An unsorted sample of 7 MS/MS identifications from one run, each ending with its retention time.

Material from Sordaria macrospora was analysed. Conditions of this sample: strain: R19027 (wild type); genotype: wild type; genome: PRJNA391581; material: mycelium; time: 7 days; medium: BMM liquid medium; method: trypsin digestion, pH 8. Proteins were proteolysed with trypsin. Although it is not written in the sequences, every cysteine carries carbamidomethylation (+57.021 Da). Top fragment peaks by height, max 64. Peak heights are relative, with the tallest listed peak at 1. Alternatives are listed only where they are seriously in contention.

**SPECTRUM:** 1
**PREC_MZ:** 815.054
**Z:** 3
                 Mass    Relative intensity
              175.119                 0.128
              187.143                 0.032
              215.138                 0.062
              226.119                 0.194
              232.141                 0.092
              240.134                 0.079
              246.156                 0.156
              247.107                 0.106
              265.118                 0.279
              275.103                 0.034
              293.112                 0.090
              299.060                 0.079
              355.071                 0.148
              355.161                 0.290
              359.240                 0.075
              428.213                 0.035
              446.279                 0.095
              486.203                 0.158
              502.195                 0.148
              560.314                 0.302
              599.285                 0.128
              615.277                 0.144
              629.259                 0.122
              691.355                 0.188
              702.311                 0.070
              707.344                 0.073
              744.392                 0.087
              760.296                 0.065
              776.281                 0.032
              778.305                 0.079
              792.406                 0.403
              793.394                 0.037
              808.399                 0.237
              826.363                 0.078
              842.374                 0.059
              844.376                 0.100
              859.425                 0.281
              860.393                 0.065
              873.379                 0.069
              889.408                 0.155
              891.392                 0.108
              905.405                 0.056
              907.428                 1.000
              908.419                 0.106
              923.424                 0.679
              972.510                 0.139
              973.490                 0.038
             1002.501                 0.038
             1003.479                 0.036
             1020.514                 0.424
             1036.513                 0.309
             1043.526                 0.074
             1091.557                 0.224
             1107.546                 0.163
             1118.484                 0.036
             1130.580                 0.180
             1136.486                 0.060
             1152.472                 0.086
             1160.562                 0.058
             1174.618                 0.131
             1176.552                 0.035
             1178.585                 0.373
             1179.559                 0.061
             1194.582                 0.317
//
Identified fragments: 175.119 y1, 246.156 y2, 359.240 y3, 446.279 y4, 560.314 y5, 707.344 y6, 808.399 y7, 923.424 y8, 1036.513 y9, 1107.546 y10, 1194.582 y11, 293.112 b2, 778.305 b6, 891.392 b7, 1136.486 b10, 859.425 y8-CH4SO, 905.405 y8-H2O, 972.510 y9-CH4SO, 1130.580 y11-CH4SO, 1176.552 y11-H2O, 275.103 b2-H2O, 629.259 b5-H2O, 760.296 b6-H2O, 873.379 b7-H2O, 1118.484 b10-H2O, 265.118 a2, 355.161 PQE internal, 486.203 PQEM internal, 599.285 PQEMI internal
Putative IDs:
#1 EYPQEMISTGISAIDTM[Oxidation]NSIAR 99%
Eluted at 88.0 min

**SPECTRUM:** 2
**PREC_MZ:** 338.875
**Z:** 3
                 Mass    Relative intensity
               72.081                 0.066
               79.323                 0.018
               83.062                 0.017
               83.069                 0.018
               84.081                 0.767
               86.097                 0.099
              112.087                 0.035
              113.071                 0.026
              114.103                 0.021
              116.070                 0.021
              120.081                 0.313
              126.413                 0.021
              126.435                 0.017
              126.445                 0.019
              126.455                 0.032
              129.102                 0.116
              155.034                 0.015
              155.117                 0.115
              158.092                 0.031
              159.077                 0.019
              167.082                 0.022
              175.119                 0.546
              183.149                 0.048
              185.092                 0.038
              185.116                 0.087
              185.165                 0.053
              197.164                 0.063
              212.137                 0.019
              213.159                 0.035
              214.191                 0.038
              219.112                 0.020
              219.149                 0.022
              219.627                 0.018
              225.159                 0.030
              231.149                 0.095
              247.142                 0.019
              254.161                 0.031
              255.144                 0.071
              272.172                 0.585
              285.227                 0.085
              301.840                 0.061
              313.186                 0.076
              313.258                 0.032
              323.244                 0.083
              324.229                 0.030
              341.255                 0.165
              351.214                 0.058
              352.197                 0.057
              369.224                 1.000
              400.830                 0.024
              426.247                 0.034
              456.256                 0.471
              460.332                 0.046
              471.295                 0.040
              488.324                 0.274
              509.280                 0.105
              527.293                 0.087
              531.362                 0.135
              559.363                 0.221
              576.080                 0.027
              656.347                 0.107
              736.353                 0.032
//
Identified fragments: 175.119 y1, 272.172 y2, 369.224 y3, 185.116 y3 2+, 456.256 y4, 527.293 y5, 341.255 b3, 488.324 b4, 559.363 b5, 158.092 y1-NH3, 254.161 y2-H2O, 255.144 y2-NH3, 351.214 y3-H2O, 352.197 y3-NH3, 219.627 y4-H2O 2+, 509.280 y5-H2O, 656.347 y6-H2O, 225.159 b2-NH3, 323.244 b3-H2O, 324.229 b3-NH3, 471.295 b4-NH3, 214.191 a2, 313.258 a3, 531.362 a5, 159.077 AS internal, 167.082 SP-H2O internal, 185.092 SP internal, 185.165 IV-CO internal, 213.159 IV internal, 219.112 FA internal, 219.149 VF-CO internal, 247.142 VF internal, 72.081 immonium V, 84.081 immonium K-NH3, 86.097 immonium L/I, 112.087 immonium R-NH3, 120.081 immonium F
Putative IDs:
#1 KIVFASPPR 99%
Eluted at 21.4 min

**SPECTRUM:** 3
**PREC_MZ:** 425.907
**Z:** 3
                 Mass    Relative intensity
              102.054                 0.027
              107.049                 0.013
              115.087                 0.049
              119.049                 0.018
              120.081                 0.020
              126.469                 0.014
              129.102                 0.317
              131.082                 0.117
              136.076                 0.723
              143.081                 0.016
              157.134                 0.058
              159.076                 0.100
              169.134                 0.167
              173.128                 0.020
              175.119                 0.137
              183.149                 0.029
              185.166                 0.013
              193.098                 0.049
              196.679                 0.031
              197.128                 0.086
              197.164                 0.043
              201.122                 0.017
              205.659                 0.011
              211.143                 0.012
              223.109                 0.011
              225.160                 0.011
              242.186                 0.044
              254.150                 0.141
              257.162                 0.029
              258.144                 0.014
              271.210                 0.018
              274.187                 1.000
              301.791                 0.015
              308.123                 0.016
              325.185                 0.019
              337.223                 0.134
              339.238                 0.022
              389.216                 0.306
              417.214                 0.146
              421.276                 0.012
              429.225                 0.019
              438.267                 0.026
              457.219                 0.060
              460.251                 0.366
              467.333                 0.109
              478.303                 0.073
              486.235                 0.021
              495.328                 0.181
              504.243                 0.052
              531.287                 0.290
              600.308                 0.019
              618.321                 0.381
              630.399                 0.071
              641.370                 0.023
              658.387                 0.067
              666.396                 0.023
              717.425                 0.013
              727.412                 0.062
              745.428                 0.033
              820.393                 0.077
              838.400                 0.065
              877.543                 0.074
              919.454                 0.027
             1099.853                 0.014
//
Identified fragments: 175.119 y1, 274.187 y2, 389.216 y3, 460.251 y4, 531.287 y5, 618.321 y6, 838.400 y8, 242.186 b2, 339.238 b3, 495.328 b5, 658.387 b6, 745.428 b7, 257.162 y2-NH3, 600.308 y6-H2O, 820.393 y8-H2O, 919.454 y9-H2O, 225.160 b2-NH3, 421.276 b4-NH3, 211.143 b4-NH3 2+, 478.303 b5-NH3, 641.370 b6-NH3, 727.412 b7-H2O, 467.333 a5, 630.399 a6, 717.425 a7, 115.087 AA-CO internal, 131.082 SA-CO internal, 143.081 AA internal, 159.076 SA internal, 169.134 PV-CO internal, 197.128 PV internal, 254.150 PVG internal, 308.123 GYS internal, 417.214 PVGY internal, 504.243 PVGYS internal, 136.076 immonium Y
Putative IDs:
#1 KIPVGYSAADVR 99%
Eluted at 25.6 min

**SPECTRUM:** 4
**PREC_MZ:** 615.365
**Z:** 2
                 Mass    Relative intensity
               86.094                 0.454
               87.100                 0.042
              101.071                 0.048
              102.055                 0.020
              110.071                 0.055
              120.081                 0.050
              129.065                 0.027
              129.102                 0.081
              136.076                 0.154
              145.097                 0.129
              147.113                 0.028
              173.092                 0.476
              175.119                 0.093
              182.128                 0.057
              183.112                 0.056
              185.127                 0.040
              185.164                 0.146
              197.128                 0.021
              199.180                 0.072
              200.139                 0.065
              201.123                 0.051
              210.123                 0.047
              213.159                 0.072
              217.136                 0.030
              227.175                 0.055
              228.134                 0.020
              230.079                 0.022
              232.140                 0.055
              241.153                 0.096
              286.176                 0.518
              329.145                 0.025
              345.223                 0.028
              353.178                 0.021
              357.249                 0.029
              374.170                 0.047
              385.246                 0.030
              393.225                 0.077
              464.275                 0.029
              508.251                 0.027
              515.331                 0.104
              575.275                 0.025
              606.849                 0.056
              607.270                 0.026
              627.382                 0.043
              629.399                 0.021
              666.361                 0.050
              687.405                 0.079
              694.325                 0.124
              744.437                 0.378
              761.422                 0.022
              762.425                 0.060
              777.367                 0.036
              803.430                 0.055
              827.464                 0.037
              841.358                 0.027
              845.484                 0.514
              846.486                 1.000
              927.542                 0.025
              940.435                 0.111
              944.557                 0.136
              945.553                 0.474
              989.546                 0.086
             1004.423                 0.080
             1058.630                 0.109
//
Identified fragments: 175.119 y1, 232.140 y2, 345.223 y3, 515.331 y5, 687.405 y7, 744.437 y8, 845.484 y9, 944.557 y10, 173.092 b2, 286.176 b3, 385.246 b4, 827.464 y9-H2O, 145.097 a2, 357.249 a4, 606.849 precursor-NH3 2+, 101.071 GA-CO internal, 129.065 GA internal, 183.112 VT-H2O internal, 185.127 AL internal, 185.164 LV-CO internal, 199.180 LL-CO internal, 201.123 VT internal, 213.159 LV internal, 227.175 LL internal
Putative IDs:
#1 TALVTGATGLLGR 99%
Eluted at 54.1 min

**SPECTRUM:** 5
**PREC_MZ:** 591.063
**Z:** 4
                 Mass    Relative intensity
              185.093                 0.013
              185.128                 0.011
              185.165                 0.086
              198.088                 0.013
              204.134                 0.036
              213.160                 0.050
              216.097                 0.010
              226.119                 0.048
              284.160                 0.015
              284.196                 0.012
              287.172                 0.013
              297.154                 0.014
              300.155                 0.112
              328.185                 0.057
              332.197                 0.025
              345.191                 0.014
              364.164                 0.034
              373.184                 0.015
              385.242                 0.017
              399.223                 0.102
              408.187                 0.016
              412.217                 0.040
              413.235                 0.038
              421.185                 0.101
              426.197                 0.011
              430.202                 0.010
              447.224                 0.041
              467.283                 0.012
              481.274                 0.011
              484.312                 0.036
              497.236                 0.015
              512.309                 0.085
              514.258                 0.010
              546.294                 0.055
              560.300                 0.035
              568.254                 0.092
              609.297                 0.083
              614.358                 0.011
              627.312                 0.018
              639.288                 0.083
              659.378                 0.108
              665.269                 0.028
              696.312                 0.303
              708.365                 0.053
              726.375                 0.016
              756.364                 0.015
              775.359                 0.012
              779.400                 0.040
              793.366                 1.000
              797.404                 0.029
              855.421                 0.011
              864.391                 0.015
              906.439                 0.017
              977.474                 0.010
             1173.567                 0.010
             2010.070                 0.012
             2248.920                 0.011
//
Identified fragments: 204.134 y2, 364.164 y3, 421.185 y4, 568.254 y5, 639.288 y6, 696.312 y7, 793.366 y8, 213.160 b2, 328.185 b3, 399.223 b4, 512.309 b5, 659.378 b6, 609.297 y13-NH3 2+, 185.165 a2, 484.312 a5, 185.093 PS internal, 185.128 AL internal, 198.088 GGT-H2O internal, 216.097 GGT internal, 226.119 PGA internal, 284.160 PSV internal, 284.196 VAI internal, 300.155 LDA internal, 332.197 ALF internal, 373.184 PGAF internal, 385.242 TVAI internal, 412.217 PSVQ internal, 447.224 DALF internal
Putative IDs:
#1 VLDALFPSVQGGTVAIPGAFGCGK 99%
Eluted at 93.1 min

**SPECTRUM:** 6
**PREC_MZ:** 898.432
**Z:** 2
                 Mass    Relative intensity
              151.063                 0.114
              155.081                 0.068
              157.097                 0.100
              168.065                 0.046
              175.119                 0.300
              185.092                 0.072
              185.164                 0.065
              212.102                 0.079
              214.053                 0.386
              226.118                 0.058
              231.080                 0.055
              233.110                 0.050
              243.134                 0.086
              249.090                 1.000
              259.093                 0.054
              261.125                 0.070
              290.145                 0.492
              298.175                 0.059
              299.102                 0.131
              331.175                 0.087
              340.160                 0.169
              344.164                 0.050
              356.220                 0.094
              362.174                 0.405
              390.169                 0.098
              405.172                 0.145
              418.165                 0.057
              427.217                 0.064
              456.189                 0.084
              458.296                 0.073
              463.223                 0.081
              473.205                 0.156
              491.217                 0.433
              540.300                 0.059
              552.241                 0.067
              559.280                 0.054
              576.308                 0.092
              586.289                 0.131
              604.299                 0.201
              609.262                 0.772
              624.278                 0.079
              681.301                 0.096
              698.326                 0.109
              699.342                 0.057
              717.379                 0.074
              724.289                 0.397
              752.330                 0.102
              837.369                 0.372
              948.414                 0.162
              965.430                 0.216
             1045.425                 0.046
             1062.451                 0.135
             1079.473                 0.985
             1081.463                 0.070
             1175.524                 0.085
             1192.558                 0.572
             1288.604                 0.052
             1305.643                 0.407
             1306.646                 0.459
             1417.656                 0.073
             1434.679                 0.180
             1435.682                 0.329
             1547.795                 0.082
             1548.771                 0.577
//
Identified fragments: 175.119 y1, 290.145 y2, 405.172 y3, 552.241 y4, 609.262 y5, 724.289 y6, 837.369 y7, 965.430 y8, 1079.473 y9, 1192.558 y10, 1305.643 y11, 1434.679 y12, 249.090 b2, 362.174 b3, 491.217 b4, 604.299 b5, 717.379 b6, 1062.451 y9-NH3, 1175.524 y10-NH3, 1288.604 y11-NH3, 1417.656 y12-NH3, 185.092 b2-CH4SO, 231.080 b2-H2O, 298.175 b3-CH4SO, 344.164 b3-H2O, 427.217 b4-CH4SO, 473.205 b4-H2O, 540.300 b5-CH4SO, 586.289 b5-H2O, 463.223 a4, 576.308 a5, 243.134 LE internal, 261.125 M[Oxidation]L internal, 356.220 LEL internal, 390.169 M[Oxidation]LE internal, 1306.646 y11 M+1
Putative IDs:
#1 TM[Oxidation]LELLNQLDGFDDR 99%
Eluted at 78.1 min

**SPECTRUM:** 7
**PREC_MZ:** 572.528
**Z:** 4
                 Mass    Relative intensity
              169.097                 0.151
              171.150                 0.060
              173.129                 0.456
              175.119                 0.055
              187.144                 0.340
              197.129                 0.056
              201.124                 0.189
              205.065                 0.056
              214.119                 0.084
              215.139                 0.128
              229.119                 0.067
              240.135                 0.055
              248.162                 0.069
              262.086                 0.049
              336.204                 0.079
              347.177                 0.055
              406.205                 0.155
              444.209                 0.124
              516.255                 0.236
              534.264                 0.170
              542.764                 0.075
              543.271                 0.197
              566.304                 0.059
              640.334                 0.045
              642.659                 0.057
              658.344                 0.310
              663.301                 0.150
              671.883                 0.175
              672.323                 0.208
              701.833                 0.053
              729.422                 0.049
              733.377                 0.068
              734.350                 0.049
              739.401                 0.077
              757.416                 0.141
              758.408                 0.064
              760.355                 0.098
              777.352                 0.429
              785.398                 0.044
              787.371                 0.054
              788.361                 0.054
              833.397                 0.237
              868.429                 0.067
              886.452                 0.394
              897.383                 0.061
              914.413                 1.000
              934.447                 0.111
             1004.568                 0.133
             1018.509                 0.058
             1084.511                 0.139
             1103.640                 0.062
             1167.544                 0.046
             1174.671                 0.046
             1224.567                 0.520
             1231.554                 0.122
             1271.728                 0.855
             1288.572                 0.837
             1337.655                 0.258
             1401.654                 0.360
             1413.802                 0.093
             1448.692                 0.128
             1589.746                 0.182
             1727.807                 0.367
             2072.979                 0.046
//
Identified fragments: 175.119 y1, 406.205 y4, 534.264 y5, 663.301 y6, 777.352 y7, 914.413 y8, 1084.511 y10, 542.764 y10 2+, 1231.554 y11, 1288.572 y12, 1401.654 y13, 2072.979 y19, 215.139 b2, 658.344 b6, 757.416 b7, 886.452 b8, 516.255 y5-H2O, 897.383 y8-NH3, 1167.544 y11-CH4SO, 1224.567 y12-CH4SO, 1337.655 y13-CH4SO, 197.129 b2-H2O, 640.334 b6-H2O, 739.401 b7-H2O, 868.429 b8-H2O, 187.144 a2, 201.124 EV-CO internal, 205.065 GM[Oxidation] internal, 229.119 EV internal, 262.086 GM[Oxidation]G internal, 444.209 KEGE internal
Putative IDs:
#1 TLKEGEVEIGM[Oxidation]GIHNEQGSSR 99%
Eluted at 23.8 min